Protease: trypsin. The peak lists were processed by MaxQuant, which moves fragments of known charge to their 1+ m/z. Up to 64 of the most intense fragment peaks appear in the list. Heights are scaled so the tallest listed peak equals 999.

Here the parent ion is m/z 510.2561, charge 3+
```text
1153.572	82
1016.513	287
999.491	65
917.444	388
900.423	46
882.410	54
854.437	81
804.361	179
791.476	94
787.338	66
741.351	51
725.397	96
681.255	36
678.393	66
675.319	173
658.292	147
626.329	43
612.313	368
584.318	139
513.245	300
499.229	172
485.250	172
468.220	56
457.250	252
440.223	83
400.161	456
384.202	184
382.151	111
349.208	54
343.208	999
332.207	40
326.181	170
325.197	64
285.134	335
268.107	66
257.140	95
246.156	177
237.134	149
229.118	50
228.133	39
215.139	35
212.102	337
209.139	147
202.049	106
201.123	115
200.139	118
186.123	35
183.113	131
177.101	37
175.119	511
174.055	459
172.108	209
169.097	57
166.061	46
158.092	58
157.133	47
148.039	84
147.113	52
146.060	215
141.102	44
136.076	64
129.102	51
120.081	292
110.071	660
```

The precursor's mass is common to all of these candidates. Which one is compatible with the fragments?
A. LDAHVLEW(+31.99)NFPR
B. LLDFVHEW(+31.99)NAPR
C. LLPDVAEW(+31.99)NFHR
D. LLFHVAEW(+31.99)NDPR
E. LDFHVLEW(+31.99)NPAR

E: LDFHVLEW(+31.99)NPAR. Series b and y, matched ions: 2 for A, 8 for B, 1 for C, 1 for D and 15 for E.

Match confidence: high, 90%
Fragment assignments: {"y1": 175.119, "y2": 246.156, "y3": 343.208, "y3^2": 172.108, "y4": 457.250, "y5": 675.319, "y6": 804.361, "y7": 917.444, "y8": 1016.513, "y9": 1153.572, "b2": 229.118, "b4": 513.245, "b5": 612.313, "b6": 725.397, "b7": 854.437, "y1-NH3": 158.092, "y3-H2O": 325.197, "y3-NH3": 326.181, "y4-NH3": 440.223, "y5-NH3": 658.292, "y6-NH3": 787.338, "y7-NH3": 900.423, "y8-NH3": 999.491, "a2": 201.123, "a4": 485.250, "a5": 584.318, "int PA-CO": 141.102, "int PA": 169.097, "int HV-CO": 209.139, "int NP": 212.102, "int HV": 237.134, "int FH-CO": 257.140, "int FH": 285.134, "int FHV": 384.202, "int DFH": 400.161, "int DFHV": 499.229, "H immonium": 110.071, "F immonium": 120.081}